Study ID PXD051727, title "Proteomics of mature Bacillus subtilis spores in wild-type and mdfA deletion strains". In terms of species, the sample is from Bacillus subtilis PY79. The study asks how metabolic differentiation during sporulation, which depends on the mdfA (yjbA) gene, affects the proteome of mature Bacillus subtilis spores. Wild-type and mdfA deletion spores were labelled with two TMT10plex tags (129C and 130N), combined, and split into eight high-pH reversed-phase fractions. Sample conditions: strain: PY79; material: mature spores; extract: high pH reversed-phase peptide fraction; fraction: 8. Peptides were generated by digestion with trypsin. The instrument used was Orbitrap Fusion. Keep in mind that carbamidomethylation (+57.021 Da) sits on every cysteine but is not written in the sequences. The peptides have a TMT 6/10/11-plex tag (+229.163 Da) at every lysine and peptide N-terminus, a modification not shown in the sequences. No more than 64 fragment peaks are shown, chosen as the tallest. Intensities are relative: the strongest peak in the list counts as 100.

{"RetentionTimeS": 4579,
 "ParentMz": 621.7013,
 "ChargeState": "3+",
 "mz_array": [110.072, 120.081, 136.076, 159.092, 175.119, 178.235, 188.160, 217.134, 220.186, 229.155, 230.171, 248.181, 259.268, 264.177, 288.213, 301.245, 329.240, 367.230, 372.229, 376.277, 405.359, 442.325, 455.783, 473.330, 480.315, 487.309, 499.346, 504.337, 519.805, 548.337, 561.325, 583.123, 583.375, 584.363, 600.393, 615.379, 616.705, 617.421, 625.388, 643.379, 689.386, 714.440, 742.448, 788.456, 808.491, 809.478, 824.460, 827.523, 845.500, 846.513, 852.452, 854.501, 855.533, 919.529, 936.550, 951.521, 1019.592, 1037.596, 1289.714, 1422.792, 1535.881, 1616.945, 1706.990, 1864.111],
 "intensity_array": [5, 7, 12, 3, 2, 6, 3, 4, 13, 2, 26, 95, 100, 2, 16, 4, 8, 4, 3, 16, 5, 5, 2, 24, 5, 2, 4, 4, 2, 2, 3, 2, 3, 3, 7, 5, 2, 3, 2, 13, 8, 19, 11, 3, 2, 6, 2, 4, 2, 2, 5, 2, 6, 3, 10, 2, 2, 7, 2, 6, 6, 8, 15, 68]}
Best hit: HLYVLYPFQPK
Probability: 0.99
Molecular formula: C87[13C]8H141N17[15N]2O19; Theoretical neutral mass: 1862.0860 Da; Error: -2.1 ppm; Share of listed intensity explained: 22%; Bonds covered: 7 of 10; Protein match: TPR repeat-containing protein YsoA (ysoA, P94569); Protein's organism: Bacillus subtilis; Neutral mass: 1862.082 Da
Fragment assignments:
m/z 230.171: whole tag
m/z 473.330: y2
m/z 376.277: y1
m/z 643.379: b3
m/z 136.076: imm Y
m/z 742.448: b4
m/z 120.081: imm F
m/z 855.533: b5
m/z 615.379: a3
m/z 480.315: b2
m/z 110.072: imm H
m/z 367.230: b1
m/z 583.375: y3-H2O
m/z 584.363: y3-NH3